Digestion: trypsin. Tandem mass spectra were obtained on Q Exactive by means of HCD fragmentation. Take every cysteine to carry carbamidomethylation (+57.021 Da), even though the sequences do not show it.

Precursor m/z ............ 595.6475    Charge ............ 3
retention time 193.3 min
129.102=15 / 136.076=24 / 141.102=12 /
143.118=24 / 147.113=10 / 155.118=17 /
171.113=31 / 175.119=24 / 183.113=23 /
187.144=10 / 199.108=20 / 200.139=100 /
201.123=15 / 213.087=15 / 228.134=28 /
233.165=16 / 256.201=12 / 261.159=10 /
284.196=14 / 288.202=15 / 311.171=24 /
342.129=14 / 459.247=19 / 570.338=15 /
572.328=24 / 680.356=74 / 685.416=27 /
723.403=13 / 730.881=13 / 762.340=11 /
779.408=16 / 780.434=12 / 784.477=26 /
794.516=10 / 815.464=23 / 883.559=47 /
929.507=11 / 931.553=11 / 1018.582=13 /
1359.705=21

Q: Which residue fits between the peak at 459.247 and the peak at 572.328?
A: A difference of 113.081 is observed; it matches leucine or isoleucine (L/I), residue mass 113.084.

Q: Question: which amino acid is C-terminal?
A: R (arginine).

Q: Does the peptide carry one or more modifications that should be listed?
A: No.

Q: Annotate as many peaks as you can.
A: 175.119 = y1 +R | 459.247 = y3 +HF | 572.328 = y4 +I | 685.416 = y5 +I | 784.477 = y6 +V | 931.553 = y7 +F | 1018.582 = y8 +S | 1359.705 = y11 +PDE | 680.356 = y11(2+) | 730.881 = y12(2+) +T | 779.408 = y13(2+) +P | 228.134 = b2 +NI | 200.139 = a2 | 171.113 = internal PT-CO | 199.108 = internal PT | 213.087 = internal PD | 342.129 = internal PDE

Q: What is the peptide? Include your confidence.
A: NIPTPDESFVIIHFR 99%

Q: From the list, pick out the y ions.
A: y1, y3, y4, y5, y6, y7, y8, y11, y12 and y13.

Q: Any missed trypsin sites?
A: No.